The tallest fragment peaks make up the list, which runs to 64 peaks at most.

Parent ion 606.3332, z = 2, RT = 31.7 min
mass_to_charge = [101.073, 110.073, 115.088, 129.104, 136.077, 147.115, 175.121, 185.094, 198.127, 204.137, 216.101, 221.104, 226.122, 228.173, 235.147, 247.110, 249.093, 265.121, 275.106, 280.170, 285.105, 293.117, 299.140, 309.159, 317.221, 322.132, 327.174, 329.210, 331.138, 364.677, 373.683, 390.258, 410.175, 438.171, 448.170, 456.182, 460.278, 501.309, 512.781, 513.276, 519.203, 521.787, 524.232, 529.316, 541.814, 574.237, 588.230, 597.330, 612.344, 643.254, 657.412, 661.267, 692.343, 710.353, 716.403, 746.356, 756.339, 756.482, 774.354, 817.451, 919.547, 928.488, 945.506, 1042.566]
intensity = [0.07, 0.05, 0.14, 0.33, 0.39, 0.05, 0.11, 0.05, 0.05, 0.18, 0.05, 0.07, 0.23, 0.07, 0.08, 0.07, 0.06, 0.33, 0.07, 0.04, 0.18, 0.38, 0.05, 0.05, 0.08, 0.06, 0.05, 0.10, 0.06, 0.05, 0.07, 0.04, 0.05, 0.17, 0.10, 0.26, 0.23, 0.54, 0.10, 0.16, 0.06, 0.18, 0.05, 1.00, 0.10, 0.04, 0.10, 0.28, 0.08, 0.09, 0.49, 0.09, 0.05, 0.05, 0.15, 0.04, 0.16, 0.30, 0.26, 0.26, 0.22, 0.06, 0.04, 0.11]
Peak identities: 529.316 is y5; 657.412 is y6; 136.077 is imm. Y; 293.117 is b2; 265.121 is a2; 756.482 is y7; 597.330 is p-H2O(2+); 456.182 is b3; 460.278 is y8(2+); 919.547 is y8; 438.171 is b3-H2O; 175.121 is y1; 541.814 is y9(2+); 329.210 is y6(2+); 228.173 is VK internal; 275.106 is b2-H2O; 185.094 is PS internal
Proposed peptides:
* EYYVKPSVAR (99%)
Modified residues: none | Molecular formula: C56H86N14O16 | Bond coverage: 6 of 9 | Protein match: Small ribosomal subunit protein bS21 (rpsU, A0AB35G0Y4) | Precursor neutral mass: 1210.652 Da | Stretches of unproven order: P6-A9
Likely also present: M(ox)TTSHSLPQTSQPSIGK/3 at m/z 605.98, with 147.115 is y1; 204.137 is y2; 249.093 is b2; 317.221 is y3; 501.309 is y5; 574.237 is b5; 661.267 is b6; 716.403 is y7; 774.354 is b7; 817.451 is y8; 945.506 is y9; 1042.566 is y10

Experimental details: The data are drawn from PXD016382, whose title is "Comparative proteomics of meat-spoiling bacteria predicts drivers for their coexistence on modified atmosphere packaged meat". Sample details: material: bacterial cells; medium: meat simulation medium; time: exponential growth phase. The protease used was trypsin. Acquisition details: instrument Q Exactive HF-X, fragmentation HCD.